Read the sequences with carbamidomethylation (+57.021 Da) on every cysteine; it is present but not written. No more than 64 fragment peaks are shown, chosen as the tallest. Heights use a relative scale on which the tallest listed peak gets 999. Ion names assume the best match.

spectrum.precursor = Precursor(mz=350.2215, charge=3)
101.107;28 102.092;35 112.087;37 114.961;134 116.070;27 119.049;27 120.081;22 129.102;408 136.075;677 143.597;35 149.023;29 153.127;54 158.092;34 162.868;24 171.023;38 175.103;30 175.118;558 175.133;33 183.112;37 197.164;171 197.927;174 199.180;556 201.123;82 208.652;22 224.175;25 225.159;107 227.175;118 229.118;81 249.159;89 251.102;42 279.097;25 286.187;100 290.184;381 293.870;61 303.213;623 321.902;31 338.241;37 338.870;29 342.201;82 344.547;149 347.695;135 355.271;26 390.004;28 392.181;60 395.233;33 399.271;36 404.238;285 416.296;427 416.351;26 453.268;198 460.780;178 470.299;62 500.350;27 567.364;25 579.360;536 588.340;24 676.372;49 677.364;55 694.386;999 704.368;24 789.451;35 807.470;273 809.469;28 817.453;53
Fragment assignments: [(416.296, "y3 +RLK"), (208.652, "y3 2+"), (694.386, "y5 +YD"), (347.695, "y5 2+"), (807.470, "y6 +I"), (404.238, "y6 2+"), (460.780, "y7 2+ +I"), (355.271, "b3 +KII"), (789.451, "b6 +YDR"), (395.233, "b6 2+"), (129.102, "y1-H2O"), (399.271, "y3-NH3"), (676.372, "y5-H2O"), (677.364, "y5-NH3"), (224.175, "b2-H2O"), (225.159, "b2-NH3"), (338.241, "b3-NH3"), (101.107, "a1"), (344.547, "p-NH3 3+"), (199.180, "internal-II-CO"), (227.175, "internal-II"), (251.102, "internal-YD-CO"), (279.097, "internal-YD"), (392.181, "internal-IYD"), (112.087, "imm. R-NH3"), (136.075, "imm. Y")]
Peptide matches:
#1 KIIYDRLK, probability 60%
#2 KIIYRDLK, probability 10%
#3 another sequence or form, probability 30%

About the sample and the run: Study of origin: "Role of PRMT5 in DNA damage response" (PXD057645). The sample was obtained from Homo sapiens. Sample conditions: treatment: untreated. The protein sample was treated with trypsin for digestion. The peptide ions were fragmented by HCD; the mass spectrometer was Orbitrap Exploris 240.